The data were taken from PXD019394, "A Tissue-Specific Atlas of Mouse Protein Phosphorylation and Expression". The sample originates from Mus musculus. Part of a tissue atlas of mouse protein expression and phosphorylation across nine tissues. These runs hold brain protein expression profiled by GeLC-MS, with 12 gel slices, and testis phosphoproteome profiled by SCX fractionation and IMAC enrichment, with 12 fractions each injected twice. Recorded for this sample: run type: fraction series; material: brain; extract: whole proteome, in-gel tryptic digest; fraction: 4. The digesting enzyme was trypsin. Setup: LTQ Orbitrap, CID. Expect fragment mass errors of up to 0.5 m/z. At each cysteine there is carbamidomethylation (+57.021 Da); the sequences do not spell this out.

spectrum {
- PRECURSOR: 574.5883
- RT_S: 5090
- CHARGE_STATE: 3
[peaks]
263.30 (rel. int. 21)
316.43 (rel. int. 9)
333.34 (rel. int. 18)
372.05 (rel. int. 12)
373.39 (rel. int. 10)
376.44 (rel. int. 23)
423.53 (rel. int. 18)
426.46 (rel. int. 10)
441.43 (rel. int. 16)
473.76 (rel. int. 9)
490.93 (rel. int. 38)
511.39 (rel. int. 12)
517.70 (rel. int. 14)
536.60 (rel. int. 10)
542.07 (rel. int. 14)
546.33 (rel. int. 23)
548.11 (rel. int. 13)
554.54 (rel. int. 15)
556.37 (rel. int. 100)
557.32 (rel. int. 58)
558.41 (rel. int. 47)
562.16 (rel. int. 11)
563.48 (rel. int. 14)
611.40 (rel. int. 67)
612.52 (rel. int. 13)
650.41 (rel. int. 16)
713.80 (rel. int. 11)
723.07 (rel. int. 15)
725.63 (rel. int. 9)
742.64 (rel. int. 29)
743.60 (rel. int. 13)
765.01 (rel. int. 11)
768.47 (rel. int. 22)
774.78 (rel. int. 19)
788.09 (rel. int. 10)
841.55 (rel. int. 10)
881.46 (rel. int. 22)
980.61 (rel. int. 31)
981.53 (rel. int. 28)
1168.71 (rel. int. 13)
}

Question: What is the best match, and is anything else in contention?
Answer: FEEMCALVMGMFTR
Confidence: 0.99

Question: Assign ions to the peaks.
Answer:
y6++	372.05
y3+	423.53
b7++	441.43
b8++	490.93
y4+	554.54
b9++	556.37
y5+	611.40
y5+ iso1	612.52
y6+	742.64
y6+ iso1	743.60
b6+	768.47
b13++	774.78
y13++	788.09
y7+	841.55
b7+	881.46
b8+	980.61
b10+	1168.71

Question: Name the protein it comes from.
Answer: Protein O-GlcNAcase (Oga, Q9EQQ9), residues 614 to 627.

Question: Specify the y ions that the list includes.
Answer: y3, y4, y5, y6, y7 and y13.

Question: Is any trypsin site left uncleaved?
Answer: No site was missed.

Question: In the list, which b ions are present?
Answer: b6, b7, b8, b9, b10 and b13.